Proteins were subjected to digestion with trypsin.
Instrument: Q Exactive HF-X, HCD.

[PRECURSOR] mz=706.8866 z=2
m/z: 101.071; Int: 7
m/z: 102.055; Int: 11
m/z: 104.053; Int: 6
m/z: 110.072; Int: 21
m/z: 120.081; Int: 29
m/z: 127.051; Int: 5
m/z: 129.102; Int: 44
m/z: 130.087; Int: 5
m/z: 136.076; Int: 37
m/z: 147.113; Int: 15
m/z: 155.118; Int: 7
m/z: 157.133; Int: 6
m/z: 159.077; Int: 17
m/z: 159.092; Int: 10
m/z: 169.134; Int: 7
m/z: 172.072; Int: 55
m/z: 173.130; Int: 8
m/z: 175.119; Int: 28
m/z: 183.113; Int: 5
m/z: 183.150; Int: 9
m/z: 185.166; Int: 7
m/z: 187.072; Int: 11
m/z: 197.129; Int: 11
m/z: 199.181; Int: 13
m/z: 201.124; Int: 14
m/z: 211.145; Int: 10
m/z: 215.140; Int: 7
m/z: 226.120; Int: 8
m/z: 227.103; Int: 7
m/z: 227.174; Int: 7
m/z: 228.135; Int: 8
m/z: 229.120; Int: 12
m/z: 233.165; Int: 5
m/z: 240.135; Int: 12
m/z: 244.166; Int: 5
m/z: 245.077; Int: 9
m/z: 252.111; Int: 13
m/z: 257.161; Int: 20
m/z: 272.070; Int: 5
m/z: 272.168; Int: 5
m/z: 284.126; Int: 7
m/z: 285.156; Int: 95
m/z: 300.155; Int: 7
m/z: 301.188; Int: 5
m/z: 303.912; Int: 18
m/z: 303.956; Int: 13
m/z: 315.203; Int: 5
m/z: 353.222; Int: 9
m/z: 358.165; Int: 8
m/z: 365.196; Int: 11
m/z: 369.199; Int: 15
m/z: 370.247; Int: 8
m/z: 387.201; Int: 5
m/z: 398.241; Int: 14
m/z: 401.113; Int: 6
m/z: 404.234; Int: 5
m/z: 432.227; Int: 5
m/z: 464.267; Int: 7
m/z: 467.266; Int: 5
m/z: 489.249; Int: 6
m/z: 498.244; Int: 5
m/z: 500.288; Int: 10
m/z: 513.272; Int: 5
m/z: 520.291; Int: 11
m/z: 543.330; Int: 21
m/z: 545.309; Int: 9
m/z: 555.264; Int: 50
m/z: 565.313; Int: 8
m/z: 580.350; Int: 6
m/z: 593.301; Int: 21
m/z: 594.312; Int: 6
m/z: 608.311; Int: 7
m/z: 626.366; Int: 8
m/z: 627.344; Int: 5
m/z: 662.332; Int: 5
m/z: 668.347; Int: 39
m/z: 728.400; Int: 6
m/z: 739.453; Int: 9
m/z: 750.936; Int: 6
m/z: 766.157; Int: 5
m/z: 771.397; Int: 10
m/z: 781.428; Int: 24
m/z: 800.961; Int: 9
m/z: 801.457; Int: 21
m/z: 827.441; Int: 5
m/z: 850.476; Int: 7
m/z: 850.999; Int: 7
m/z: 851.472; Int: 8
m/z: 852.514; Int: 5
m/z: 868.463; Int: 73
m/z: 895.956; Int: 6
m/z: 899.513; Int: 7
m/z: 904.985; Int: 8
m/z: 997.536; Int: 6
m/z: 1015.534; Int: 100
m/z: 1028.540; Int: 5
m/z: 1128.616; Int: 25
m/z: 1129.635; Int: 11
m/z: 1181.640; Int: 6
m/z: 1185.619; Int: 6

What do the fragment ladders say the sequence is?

The precursor ion (m/z 706.8866, charge 2+) has a neutral mass of 1411.759 Da.

y ladder (C-terminus first), start = water + proton (19.018):
y1 175.119: +156.101 = R
y3 369.199: +194.080 = a gap that fits G + H (order open)
y4 498.244: +129.045 = E
y5 555.264: +57.020 = G
y6 668.347: +113.083 = L/I
y7 781.428: +113.081 = L/I
y8 868.463: +87.035 = S
y9 1015.534: +147.071 = F
y10 1128.616: +113.082 = L/I
MH+ exceeds the last y ion by 284.15, corresponding to a gap that fits Q + R (order open)

b ions, from the N-terminus, starting at a proton (1.007):
b2 172.072: +171.065 = a gap that fits G + N (order open)
b3 285.156: +113.084 = L/I
b4 398.241: +113.085 = L/I
b5 545.309: +147.068 = F

Result: <gap 171.065>LLFSLLGE<gap 194.080>R, incomplete where a mass is shown. Leu and Ile weigh the same, so both are written L.

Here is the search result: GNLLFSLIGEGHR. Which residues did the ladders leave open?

GN weighs 171.064, for the gap of 171.065.
GH weighs 194.080, for the gap of 194.080.
The whole peptide comes to 1411.757 Da, against 1411.759 measured.

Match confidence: 99%
Peak identities: 102.055 immonium E, 110.072 immonium H, 120.081 immonium F, 159.077 internal-GE-CO, 172.072 b2+, 173.130 internal-SL-CO, 175.119 y1+, 183.113 internal-SL-H2O, 187.072 internal-GE, 199.181 internal-LL-CO, 201.124 internal-SL, 227.174 internal-LL, 228.135 internal-NL, 257.161 a3+, 285.156 b3+, 300.155 internal-IGE, 369.199 y3+, 370.247 a4+, 398.241 b4+, 498.244 y4+, 545.309 b5+, 555.264 y5+, 668.347 y6+, 728.400 b7-NH3+, 781.428 y7+, 868.463 y8+, 1015.534 y9+, 1128.616 y10+